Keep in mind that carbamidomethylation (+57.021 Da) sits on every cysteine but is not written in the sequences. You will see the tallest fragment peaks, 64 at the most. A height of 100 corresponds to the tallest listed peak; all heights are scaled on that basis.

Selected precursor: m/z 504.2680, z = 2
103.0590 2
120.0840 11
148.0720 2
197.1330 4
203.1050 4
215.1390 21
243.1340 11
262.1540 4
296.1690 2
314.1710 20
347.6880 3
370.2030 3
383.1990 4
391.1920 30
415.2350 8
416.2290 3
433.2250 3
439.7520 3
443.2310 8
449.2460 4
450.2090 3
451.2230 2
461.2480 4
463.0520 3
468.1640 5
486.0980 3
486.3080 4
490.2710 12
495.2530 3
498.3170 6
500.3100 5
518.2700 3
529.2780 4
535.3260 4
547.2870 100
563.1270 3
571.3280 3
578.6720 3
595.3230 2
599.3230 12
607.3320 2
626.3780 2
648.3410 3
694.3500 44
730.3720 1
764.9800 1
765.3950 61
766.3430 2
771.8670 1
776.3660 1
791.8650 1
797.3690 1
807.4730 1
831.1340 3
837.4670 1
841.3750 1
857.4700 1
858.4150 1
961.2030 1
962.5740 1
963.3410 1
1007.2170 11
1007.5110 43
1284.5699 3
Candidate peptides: {"ELAFGVESR": 0.90}
Elemental formula: C44H70N12O15; Precursor error: +13.0 ppm; Cleavages seen: 6 of 8; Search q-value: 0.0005; Neutral mass: 1006.521 Da
Fragment matches:
262.1540 y2
391.1920 y3
490.2710 y4
547.2870 y5
694.3500 y6
347.6880 y6²⁺
765.3950 y7
383.1990 y7²⁺
243.1340 b2
314.1710 b3
461.2480 b4
518.2700 b5
529.2780 y5-H2O
443.2310 b4-H2O
599.3230 b6-H2O
215.1390 a2
495.2530 precursor-H2O²⁺
120.0840 immonium F

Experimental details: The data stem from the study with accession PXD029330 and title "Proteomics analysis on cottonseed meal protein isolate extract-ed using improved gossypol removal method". Derived from Gossypium hirsutum. Sample details: material: cottonseed meal protein isolate; treatment: gossypol removal (phosphoric acid in ethanol). The digesting enzyme was trypsin. Instrument: TripleTOF 6600.